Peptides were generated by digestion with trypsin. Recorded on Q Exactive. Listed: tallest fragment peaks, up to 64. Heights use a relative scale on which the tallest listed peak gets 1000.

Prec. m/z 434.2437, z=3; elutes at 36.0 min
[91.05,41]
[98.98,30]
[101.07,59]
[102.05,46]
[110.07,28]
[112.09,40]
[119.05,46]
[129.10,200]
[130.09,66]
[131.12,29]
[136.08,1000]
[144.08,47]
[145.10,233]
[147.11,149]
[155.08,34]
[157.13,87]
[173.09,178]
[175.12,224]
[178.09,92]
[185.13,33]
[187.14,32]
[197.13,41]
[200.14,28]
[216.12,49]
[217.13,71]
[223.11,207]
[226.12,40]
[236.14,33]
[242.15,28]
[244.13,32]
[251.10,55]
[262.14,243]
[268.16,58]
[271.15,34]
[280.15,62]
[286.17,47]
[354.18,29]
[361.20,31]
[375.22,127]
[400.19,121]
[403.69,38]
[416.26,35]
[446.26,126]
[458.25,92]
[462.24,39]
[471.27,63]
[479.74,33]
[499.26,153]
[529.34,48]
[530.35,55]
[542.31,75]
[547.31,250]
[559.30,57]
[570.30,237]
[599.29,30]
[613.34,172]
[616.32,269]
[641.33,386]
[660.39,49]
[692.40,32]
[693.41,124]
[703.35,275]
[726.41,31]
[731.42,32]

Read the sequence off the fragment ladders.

The precursor's neutral mass is 1299.709 Da, given m/z 434.2437 and charge 3+.

y series, C-terminal end first, starting from the mass of water plus a proton (19.018):
y1 147.11: +128.09 = K
y2 262.14: +115.03 = D
y3 375.22: +113.08 = L/I
y4 446.26: +71.04 = A
y5 547.31: +101.05 = T
y6 660.39: +113.08 = L/I
y7 731.42: +71.03 = A
What is left from the last y ion to MH+: 569.30 = residues not identified by this step

b series, N-terminal residue first, counted from a proton (1.007):
b2 271.15: +270.14 = a mass that would fit N + R
b3 400.19: +129.04 = E
b4 499.26: +99.07 = V
b5 570.30: +71.04 = A
b6 641.33: +71.03 = A

That gives <270.14>EVAALTALDK; these steps do not settle the rest. Mass does not tell L from I, so L stands for either.

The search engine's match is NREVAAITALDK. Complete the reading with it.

NR weighs 270.144, for the gap of 270.14.
Its calculated mass is 1299.715 Da, and the precursor gives 1299.709.

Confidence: firm
Fragment ions: 147.11 (y1), 262.14 (y2), 375.22 (y3), 446.26 (y4), 547.31 (y5), 660.39 (y6), 731.42 (y7), 271.15 (b2), 400.19 (b3), 499.26 (b4), 570.30 (b5), 641.33 (b6), 129.10 (y1-H2O), 130.09 (y1-NH3), 244.13 (y2-H2O), 471.27 (a4), 542.31 (a5), 613.34 (a6), 242.15 (int VAA), 268.16 (int AIT-H2O), 286.17 (int AIT), 102.05 (Imm-E), 112.09 (Imm-R-NH3)